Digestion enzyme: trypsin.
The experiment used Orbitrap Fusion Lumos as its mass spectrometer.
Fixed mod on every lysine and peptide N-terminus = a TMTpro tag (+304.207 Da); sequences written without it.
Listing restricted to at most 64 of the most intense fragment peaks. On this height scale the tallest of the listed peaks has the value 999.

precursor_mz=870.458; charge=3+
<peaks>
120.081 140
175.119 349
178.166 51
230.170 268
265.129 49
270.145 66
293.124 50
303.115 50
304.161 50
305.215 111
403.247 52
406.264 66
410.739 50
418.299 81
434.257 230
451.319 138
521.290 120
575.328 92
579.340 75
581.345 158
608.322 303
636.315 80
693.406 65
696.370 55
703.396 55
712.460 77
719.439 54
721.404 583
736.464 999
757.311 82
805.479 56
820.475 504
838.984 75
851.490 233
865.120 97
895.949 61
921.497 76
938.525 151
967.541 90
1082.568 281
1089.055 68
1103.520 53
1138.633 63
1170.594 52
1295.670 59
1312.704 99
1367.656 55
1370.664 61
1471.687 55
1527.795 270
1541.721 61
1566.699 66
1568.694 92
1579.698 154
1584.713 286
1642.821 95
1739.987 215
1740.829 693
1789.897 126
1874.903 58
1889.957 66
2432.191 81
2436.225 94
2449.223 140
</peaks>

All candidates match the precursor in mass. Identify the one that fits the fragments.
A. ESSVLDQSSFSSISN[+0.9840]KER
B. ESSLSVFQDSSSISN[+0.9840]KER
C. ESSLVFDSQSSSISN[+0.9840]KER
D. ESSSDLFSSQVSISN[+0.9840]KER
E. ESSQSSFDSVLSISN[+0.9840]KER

Candidate C: ESSLVFDSQSSSISN[+0.9840]KER. Matching the b and y ions to the spectrum gives 11 for A, 11 for B, 17 for C, 9 for D and 9 for E.

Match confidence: near certain, 99%
Peak identities: F immonium (120.081); y1 (175.119); y2 (304.161); tag ion (305.215); a1 (406.264); b1 (434.257); b2 (521.290); b3 (608.322); a4 (693.406); b4-H2O (703.396); y3-NH3 (719.439); b4 (721.404); y3 (736.464); b5 (820.475); y4 (851.490); y5-NH3 (921.497); y5 (938.525); b6 (967.541); b7 (1082.568); y7 (1138.633); y9-NH3 (1295.670); y9 (1312.704); b10-NH3 (1367.656); y11 (1527.795); b12-NH3 (1541.721); y12 (1642.821); y13 (1789.897)